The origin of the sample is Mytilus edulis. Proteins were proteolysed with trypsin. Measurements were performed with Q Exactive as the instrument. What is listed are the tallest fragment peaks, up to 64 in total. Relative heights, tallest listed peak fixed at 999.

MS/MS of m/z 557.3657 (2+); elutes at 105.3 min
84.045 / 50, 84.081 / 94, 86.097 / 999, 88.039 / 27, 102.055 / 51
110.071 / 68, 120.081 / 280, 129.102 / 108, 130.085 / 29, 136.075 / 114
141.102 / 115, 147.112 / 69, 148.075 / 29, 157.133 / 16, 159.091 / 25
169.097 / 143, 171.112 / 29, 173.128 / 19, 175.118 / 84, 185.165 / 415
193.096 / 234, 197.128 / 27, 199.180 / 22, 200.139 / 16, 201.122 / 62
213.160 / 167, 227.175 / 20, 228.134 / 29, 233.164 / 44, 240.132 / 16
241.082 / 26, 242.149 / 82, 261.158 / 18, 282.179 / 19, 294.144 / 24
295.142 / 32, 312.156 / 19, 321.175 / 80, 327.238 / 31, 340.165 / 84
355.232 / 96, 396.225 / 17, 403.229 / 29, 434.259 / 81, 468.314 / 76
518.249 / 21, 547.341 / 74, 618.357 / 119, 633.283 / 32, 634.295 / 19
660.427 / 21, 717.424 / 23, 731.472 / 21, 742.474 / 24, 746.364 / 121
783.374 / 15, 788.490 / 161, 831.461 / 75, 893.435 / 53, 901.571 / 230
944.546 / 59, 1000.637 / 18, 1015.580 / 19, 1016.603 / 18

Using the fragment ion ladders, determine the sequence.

A neutral mass of 1112.717 Da follows from the precursor at m/z 557.3657 with charge 2+.

y series, C-terminal end first, starting from the mass of water plus a proton (19.018):
y1 147.112: +128.094 = K
y3 321.175: +174.063 = tentatively S + S
y4 434.259: +113.084 = L/I
y5 547.341: +113.082 = L/I
y6 660.427: +113.086 = L/I
y7 731.472: +71.045 = A
y8 788.490: +57.018 = G
y9 901.571: +113.081 = L/I
y10 1000.637: +99.066 = V
Mass difference, last y ion to MH+: 113.09 = L/I

From these steps alone: LVLGALLL{174.063}K. L is written for L/I.

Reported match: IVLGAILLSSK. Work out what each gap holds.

- SS: calculated 174.064, observed 174.063
The whole peptide comes to 1112.717 Da, against 1112.717 measured.

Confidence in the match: 0.99
Peak assignments:
m/z 147.112: y1
m/z 321.175: y3
m/z 434.259: y4
m/z 547.341: y5
m/z 660.427: y6
m/z 731.472: y7
m/z 788.490: y8
m/z 901.571: y9
m/z 1000.637: y10
m/z 213.160: b2
m/z 129.102: y1-H2O
m/z 130.085: y1-NH3
m/z 185.165: a2
m/z 171.112: LG internal
m/z 173.128: LS-CO internal
m/z 199.180: IL-CO internal
m/z 201.122: LS internal
m/z 227.175: IL internal
m/z 242.149: LGA internal
m/z 355.232: LGAI internal
m/z 84.081: immonium K-NH3
m/z 86.097: immonium L/I